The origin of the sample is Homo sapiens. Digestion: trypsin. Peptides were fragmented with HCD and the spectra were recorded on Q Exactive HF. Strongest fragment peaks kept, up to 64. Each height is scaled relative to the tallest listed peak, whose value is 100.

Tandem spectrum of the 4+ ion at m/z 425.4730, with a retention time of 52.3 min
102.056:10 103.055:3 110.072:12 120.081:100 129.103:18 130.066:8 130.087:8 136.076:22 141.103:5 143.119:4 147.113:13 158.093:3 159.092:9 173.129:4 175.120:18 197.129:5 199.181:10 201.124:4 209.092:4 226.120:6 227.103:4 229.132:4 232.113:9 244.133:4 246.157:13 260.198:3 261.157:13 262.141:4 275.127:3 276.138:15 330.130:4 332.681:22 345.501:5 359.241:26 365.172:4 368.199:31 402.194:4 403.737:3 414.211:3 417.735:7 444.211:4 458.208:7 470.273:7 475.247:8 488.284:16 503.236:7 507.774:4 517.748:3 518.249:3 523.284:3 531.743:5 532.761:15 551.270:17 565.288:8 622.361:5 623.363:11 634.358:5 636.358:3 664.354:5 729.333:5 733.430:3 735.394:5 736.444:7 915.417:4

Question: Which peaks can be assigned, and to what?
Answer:
175.120,y1 +R
246.157,y2 +A
359.241,y3 +L
488.284,y4 +E
414.211,b4
551.270,b5 +H
276.138,b5²⁺
664.354,b6 +L
332.681,b6²⁺
735.394,b7 +A
368.199,b7²⁺
417.735,b8²⁺ +V
475.247,b9²⁺ +N(deam)
532.761,b10²⁺ +D
158.093,y1-NH3
229.132,y2-NH3
470.273,y4-H2O
636.358,a6
330.130,VN(deam)D internal
102.056,imm. E
110.072,imm. H
120.081,imm. F

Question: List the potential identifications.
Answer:
1. RGEAHLAVN(deam)DFELAR (secure, 98%)

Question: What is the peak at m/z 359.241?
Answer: m/z 359.241 = y3; the last 3 residues (LAR), charge 1+.

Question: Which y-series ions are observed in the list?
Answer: y1, y2, y3 and y4.

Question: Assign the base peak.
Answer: m/z 120.081 is imm. F: the immonium ion of phenylalanine.